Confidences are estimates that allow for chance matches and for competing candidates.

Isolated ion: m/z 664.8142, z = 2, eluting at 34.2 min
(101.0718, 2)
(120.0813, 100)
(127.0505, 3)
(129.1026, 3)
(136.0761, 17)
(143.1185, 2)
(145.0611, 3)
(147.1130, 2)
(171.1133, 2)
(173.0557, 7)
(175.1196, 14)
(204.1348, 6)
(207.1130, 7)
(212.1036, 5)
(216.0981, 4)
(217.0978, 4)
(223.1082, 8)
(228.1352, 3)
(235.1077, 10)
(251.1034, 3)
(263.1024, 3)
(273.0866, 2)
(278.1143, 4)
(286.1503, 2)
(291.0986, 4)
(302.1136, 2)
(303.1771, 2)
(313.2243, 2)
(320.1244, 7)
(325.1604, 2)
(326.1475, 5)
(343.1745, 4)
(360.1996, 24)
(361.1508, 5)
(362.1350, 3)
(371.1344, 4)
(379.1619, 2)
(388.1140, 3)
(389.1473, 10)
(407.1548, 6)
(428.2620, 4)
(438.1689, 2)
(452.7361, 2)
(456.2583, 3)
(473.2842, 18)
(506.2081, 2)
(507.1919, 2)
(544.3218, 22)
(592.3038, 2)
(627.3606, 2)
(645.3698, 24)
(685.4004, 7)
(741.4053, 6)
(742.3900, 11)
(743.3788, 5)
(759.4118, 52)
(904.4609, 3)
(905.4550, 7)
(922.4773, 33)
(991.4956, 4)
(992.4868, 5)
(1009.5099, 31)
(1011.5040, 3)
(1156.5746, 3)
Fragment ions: y1 = 175.1196; y2 = 303.1771; y3 = 360.1996; y4 = 473.2842; y5 = 544.3218; y6 = 645.3698; y7 = 759.4118; y8 = 922.4773; y9 = 1009.5099; y10 = 1156.5746; b2 = 173.0557; b3 = 320.1244; b4 = 407.1548; y2-NH3 = 286.1503; y3-NH3 = 343.1745; y4-NH3 = 456.2583; y6-H2O = 627.3606; y7-H2O = 741.4053; y7-NH3 = 742.3900; y8-H2O = 904.4609; y8-NH3 = 905.4550; y8-H2O++ = 452.7361; y9-H2O = 991.4956; y9-NH3 = 992.4868; b3-H2O = 302.1136; b4-H2O = 389.1473; a2 = 145.0611; a4 = 379.1619; LG-CO internal = 143.1185; LG internal = 171.1133; FS-CO internal = 207.1130; NT internal = 216.0981; FS-H2O internal = 217.0978; SY-CO internal = 223.1082; FS internal = 235.1077; SY internal = 251.1034; DF internal = 263.1024; YN internal = 278.1143; imm. Q = 101.0718; imm. F = 120.0813; imm. Y = 136.0761
Putative peptide: GDFSYNTALGQR (prob. 99%)
Modifications: none
Elemental formula: C57H85N17O20
Monoisotopic mass: 1327.6157 Da
Precursor error: -1.4 ppm
Matched intensity: 86%
Protein match: Beta-lactamase-related domain-containing protein (FUG_LOCUS18735, A0A2H3GP30)
Residues: 30-41
Taxon: Gibberella zeae
Neutral mass: 1327.614 Da
Stretches of unproven order: G1-D2

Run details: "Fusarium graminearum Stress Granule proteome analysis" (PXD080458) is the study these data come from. Source organism: Fusarium graminearum. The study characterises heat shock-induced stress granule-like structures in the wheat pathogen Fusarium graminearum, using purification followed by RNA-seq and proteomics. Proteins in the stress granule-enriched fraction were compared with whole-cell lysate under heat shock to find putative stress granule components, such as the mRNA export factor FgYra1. The sample: extract: stress granule-enriched fraction. Digestion: trypsin. Note that the instrument was Q Exactive.